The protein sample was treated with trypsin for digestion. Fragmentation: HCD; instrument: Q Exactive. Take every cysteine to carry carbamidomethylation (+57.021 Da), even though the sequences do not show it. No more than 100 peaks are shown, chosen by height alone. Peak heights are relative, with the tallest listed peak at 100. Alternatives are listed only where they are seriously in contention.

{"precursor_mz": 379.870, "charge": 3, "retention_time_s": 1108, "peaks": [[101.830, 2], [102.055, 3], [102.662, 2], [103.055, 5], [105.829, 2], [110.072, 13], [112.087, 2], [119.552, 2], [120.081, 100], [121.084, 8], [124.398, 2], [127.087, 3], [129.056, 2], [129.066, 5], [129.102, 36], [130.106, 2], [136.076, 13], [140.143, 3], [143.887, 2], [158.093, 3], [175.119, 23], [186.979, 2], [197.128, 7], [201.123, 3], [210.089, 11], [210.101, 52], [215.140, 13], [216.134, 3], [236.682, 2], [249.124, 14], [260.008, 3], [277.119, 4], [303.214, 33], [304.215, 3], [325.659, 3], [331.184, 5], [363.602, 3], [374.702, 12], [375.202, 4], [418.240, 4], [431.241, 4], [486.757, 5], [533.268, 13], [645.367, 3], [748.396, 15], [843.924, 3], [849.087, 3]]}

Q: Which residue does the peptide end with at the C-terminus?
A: It is arginine (R).

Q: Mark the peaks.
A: {"175.119": "y1 +R", "303.214": "y2 +K", "418.240": "y3 +D", "533.268": "y4 +D", "331.184": "y5²⁺ +K", "748.396": "y6 +S", "374.702": "y6²⁺", "431.241": "y7²⁺ +I", "277.119": "b2 +FE", "158.093": "y1-NH3", "486.757": "y8-H2O²⁺", "249.124": "a2", "201.123": "internal IS", "216.134": "internal SK", "102.055": "immonium E", "112.087": "immonium R-NH3", "120.081": "immonium F", "121.084": "immonium F 13C", "304.215": "y2 13C", "375.202": "y6²⁺ 13C"}

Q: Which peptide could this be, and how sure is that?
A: FEISKDDKR
Probability: 99%

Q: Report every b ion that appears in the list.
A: b2.

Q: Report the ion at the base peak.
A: m/z: 120.081 | Ion: immonium F | Description: the immonium ion of phenylalanine

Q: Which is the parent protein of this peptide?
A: VWFD domain-containing protein (A0A1I8H5S9), residues 2136 to 2144; it is shared, with other genes numbering 3.